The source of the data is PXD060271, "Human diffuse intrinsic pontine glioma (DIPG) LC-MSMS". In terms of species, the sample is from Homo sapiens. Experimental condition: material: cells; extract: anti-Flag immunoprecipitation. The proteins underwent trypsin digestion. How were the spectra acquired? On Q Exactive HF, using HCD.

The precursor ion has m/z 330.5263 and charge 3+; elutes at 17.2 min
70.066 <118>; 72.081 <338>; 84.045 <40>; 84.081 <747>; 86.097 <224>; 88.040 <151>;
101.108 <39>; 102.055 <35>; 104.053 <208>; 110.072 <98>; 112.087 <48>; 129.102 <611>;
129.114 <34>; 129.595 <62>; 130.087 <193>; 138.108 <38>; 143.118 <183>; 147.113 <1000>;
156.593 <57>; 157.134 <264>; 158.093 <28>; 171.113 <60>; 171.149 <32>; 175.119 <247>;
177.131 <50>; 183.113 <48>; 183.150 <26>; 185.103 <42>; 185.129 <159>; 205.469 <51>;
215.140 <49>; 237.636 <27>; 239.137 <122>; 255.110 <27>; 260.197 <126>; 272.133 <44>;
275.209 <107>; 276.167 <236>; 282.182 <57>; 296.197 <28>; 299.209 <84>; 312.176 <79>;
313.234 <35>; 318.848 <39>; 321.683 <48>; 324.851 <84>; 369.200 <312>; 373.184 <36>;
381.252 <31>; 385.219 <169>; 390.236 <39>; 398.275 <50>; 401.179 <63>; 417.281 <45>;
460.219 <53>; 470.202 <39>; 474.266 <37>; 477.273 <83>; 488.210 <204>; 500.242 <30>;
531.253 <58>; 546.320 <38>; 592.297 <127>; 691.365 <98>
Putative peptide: KAVVDSDKK 0.99
PTMs: none; Formula: C42H76N12O15; Monoisotopic mass: 988.5553 Da; Mass error: +1.8 ppm; Matched intensity: 52%; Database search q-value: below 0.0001; Protein match: Probable ATP-dependent RNA helicase DDX46 (DDX46, Q7L014); Protein positions: 272-280; Stretches of unproven order: K1-V3
Fragment ions: 72.081 = imm(V) | 84.081 = imm(K-NH3) | 88.040 = imm(D) | 101.108 = a1 | 129.102 = y1-H2O | 129.595 = y2-NH3++ | 130.087 = y1-NH3 | 138.108 = y2++ | 147.113 = y1 | 183.113 = b2-NH3 | 239.137 = y4++ | 275.209 = y2 | 282.182 = b3-NH3 | 299.209 = b3 | 324.851 = parent-NH3+++ | 381.252 = b4-NH3 | 390.236 = y3 | 398.275 = b4 | 477.273 = y4 | 592.297 = y5 | 691.365 = y6